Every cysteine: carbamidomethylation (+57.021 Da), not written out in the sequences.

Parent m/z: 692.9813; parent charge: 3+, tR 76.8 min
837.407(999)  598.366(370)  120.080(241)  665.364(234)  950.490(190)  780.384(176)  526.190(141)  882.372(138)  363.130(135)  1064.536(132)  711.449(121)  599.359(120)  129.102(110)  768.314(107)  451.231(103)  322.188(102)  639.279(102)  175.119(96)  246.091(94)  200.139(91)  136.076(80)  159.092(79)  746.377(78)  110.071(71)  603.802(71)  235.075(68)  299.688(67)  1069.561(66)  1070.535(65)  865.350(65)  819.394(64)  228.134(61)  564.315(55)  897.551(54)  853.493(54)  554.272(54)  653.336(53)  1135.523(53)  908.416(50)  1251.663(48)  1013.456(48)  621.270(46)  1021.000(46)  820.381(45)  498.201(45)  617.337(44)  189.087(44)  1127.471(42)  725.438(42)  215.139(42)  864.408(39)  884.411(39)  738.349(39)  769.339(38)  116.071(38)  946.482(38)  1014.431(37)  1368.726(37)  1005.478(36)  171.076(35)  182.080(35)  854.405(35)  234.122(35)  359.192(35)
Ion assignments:
mz,ion
120.080,immonium F
136.076,immonium Y
171.076,b2-CH4SO
175.119,y1
200.139,int. NI-CO
215.139,int. TI
228.134,int. NI
235.075,b2
246.091,int. NM
322.188,y2
363.130,b3
451.231,y3
498.201,a4
526.190,b4
564.315,y4
621.270,b5-H2O
639.279,b5
665.364,y5
768.314,b6
780.384,y6
819.394,y7-H2O
820.381,y7-NH3
837.407,y7
865.350,b7-NH3
882.372,b7
950.490,y8
1064.536,y9
1127.471,b9
Rank 1: M(ox)SQYLENMNIGDTIEFR, probability 99%
Mods: oxidation on M1 | Chemical formula: C88H137N23O31S2 | Calculated mass: 2075.9292 Da | Precursor mass error: -3.4 ppm | Bonds covered: 15 of 16 | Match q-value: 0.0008 | Protein's organism: Rattus norvegicus
Probably mixed in: KIQNQLQTDLSVIPVINR, charge 3, m/z 693.73; its peaks: y5 598.366, y6 711.449, b7 853.493, y8 897.551, b9 1069.561

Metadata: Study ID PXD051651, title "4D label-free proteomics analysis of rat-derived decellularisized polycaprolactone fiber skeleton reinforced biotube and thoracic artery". The biological source of the sample is Rattus norvegicus. Sample details: material: decellularized polycaprolactone fiber reinforced biotube. Digestion protease: trypsin. The peptide ions were fragmented by HCD; the mass spectrometer was Orbitrap Fusion.